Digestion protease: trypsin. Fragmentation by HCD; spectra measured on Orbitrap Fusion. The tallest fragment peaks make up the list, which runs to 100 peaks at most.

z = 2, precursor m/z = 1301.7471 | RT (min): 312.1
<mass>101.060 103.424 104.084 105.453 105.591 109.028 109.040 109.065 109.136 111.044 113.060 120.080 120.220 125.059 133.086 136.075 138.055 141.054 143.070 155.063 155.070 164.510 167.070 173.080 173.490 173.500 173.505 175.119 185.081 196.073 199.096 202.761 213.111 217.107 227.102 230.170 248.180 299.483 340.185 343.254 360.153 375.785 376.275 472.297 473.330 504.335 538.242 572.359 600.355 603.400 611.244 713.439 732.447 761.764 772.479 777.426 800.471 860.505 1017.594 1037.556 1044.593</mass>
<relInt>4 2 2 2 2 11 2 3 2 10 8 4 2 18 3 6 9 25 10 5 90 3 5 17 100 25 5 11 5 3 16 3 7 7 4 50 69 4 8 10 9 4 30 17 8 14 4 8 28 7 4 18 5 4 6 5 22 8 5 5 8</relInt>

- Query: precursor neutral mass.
  Taking the proton mass 1.00728 off the m/z and then multiplying by 2 gives 2601.480 Da.

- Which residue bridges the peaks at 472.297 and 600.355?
  With a residue mass of 128.059, glutamine (Q) matches the gap of 128.058.

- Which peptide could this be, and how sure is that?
  [TMT6plex]-LEQLSPFPFDLLLQEVQK[TMT6plex] (very strong)

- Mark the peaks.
  intact tag at 230.17, y1 at 376.28, b3 at 600.36, b5 at 800.47, b4 at 713.44, b2 at 472.30, y2 at 504.34, b1 at 343.25, internal-PFD at 360.15, a3 at 572.36, y5 at 860.51, b7 at 1044.59, y3 at 603.40, a5 at 772.48, y4 at 732.45, immonium F at 120.08